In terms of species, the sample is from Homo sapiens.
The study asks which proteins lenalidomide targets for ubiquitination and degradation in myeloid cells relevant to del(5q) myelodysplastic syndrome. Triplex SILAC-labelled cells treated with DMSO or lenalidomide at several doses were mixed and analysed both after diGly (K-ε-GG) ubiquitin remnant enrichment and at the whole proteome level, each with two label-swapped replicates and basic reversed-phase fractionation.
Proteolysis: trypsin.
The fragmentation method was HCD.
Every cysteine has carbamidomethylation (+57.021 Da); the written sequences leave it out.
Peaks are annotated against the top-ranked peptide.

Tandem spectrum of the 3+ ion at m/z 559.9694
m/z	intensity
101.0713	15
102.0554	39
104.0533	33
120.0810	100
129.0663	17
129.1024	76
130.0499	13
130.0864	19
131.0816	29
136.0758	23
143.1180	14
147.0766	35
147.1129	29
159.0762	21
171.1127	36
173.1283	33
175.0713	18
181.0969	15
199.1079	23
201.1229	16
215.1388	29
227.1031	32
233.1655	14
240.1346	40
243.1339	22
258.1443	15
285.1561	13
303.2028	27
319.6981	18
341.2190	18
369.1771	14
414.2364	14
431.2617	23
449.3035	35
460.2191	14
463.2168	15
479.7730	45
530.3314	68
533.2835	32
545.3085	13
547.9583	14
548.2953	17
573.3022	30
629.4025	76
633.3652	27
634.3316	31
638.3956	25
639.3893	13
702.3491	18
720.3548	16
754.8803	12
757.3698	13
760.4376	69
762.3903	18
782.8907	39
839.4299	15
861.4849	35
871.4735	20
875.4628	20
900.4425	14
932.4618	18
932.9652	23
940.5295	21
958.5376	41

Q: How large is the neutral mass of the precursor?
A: The value is 1676.886 Da, the product of (m/z − 1.00728) and 3.

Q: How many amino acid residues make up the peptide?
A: The peptide is 15 residues long.

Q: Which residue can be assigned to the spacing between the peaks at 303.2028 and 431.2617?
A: That is a gap of 128.0589, so it matches glutamine (Q) (residue mass 128.0586).

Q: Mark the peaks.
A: Imm-Q at 101.0713, a1 at 102.0554, Imm-M at 104.0533, y1-H2O at 129.1024, y1-NH3 at 130.0864, Imm-Y at 136.0758, internal GI-CO at 143.1180, y1 at 147.1129, internal GI at 171.1127, internal PT-H2O at 181.0969, internal PT at 199.1079, internal IE-CO at 215.1388, internal EP at 227.1031, b2-H2O at 240.1346, internal IE at 243.1339, b2 at 258.1443, internal VQG at 285.1561, y3 at 303.2028, y4-NH3 at 414.2364, y4 at 431.2617, b4-H2O at 460.2191, internal YGIE at 463.2168, y9(2+) at 479.7730, y5 at 530.3314, b5-H2O at 573.3022, y6 at 629.4025, b6-H2O at 702.3491, b6 at 720.3548, y7 at 760.4376, y8 at 861.4849, b8-H2O at 900.4425, y9-H2O at 940.5295, y9 at 958.5376

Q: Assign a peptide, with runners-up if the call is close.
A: EKYGIEPTMVVQGVK (prob. 99%)